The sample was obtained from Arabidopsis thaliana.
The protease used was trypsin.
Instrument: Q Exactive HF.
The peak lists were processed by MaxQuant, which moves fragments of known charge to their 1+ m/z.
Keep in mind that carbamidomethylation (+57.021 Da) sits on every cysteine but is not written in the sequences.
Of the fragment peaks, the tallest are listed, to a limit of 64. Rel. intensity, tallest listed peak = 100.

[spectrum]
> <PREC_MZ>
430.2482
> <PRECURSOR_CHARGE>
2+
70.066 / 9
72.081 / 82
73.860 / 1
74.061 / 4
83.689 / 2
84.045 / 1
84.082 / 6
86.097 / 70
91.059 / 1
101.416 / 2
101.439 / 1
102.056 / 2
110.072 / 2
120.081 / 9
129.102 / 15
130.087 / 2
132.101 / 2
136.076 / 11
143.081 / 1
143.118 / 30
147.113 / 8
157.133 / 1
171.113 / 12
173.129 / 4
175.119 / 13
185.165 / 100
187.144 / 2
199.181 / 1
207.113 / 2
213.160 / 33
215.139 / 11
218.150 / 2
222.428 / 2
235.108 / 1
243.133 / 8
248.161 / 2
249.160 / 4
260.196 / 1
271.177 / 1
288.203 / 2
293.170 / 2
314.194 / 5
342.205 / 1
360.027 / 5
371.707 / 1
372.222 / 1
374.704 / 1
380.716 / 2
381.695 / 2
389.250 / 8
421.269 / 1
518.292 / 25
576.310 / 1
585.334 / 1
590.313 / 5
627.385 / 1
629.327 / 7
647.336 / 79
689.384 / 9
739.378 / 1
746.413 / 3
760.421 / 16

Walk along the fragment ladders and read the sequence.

A precursor at m/z 430.2482 with charge 2+ means a neutral mass of 858.482 Da.

Starting from water plus a proton (19.018), the y series reads from the C-terminus:
y1 175.119: +156.101 = R
y2 288.203: +113.084 = L/I
y3 389.250: +101.047 = T
y4 518.292: +129.042 = E
y5 647.336: +129.044 = E
y6 760.421: +113.085 = L/I
The gap from the last y ion to the whole peptide (MH+) is 99.07, which corresponds to V

The b-ion series, read from the N-terminus, with a start of 1.007 (one proton):
b2 213.160: +212.153 = a gap that could be L/I + V
b3 342.205: +129.045 = E

Peptide: VLEETLR | calculated mass: 858.481 Da. Telling L from I takes more than these masses.

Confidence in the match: confident
Interpreted peaks:
a2 185.165
imm(V) 72.081
y5 647.336
imm(L/I) 86.097
b2 213.160
y4 518.292
y6 760.421
y1 175.119
internal TL 215.139
y3 389.250
internal LE 243.133
y5-H2O 629.327
imm(T) 74.061
y2 288.203
imm(E) 102.056
y6²⁺ 380.716
internal TL-CO 187.144
b3 342.205
imm(E-H2O) 84.045
y2-NH3 271.177
y3-NH3 372.222
y6-H2O²⁺ 371.707